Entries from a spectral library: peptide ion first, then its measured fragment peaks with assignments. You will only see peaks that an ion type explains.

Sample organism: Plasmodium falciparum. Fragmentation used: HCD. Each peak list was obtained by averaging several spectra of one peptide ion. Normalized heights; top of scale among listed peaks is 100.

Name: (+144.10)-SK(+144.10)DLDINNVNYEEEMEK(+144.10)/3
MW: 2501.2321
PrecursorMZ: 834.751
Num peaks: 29
136.076 8 Imm-Y
145.108 5 cleaved tag
291.214 28 y1
310.186 25 b3^2
366.728 4 b4^2
402.246 13 y2-18
420.257 13 y2
424.241 81 b5^2
480.784 9 b6^2
528.799 4 b7-18^2
537.805 62 b7^2
551.298 28 y3
585.817 5 b8-18^2
586.314 20 b8-17^2
594.826 100 b8^2
619.365 23 b3
635.847 5 b9-17^2
644.359 18 b9^2
662.330 8 y4-18
680.339 15 y4
692.868 9 b10-17^2
701.380 5 b10^2
732.448 5 b4
791.369 4 y5-18
809.382 17 y5
847.477 24 b5
920.414 4 y6-18
938.424 12 y6
960.561 5 b6
ID confidence: 0.99

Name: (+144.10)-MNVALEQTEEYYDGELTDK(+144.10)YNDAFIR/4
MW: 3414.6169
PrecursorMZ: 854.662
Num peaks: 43
136.076 46 Imm-Y
145.108 8 cleaved tag
175.119 13 y1
187.071 3 internal-GE
203.102 5 internal-TE-28
213.087 8 internal-TE-18
215.139 3 internal-LT
231.097 9 internal-TE
240.098 6 internal-EQ-18
241.082 7 internal-EE-18
243.133 5 internal-LE
258.108 3 internal-EQ
259.092 6 internal-EE
276.149 4 b1
279.097 4 internal-YD
288.203 3 y2
336.119 3 internal-YDG
342.129 3 internal-TEE-18
360.139 4 internal-TEE
390.193 17 b2
435.271 4 y3
461.266 23 a3
489.260 51 b3
506.308 46 y4
532.302 4 a4
560.298 100 b4
585.823 32 y8^2
621.335 4 y5
643.336 4 y9^2
645.388 4 a5
665.338 4 internal-DK(+144.10)YN
673.382 46 b5
693.860 8 y10^2
735.379 6 y6
750.401 9 y11^2
802.425 28 b6
843.434 26 y13^2
898.442 6 y7
900.948 14 y14^2
930.483 7 b7
982.478 13 y15^2
1064.011 4 y16^2
1170.637 5 y8
ID confidence: 0.99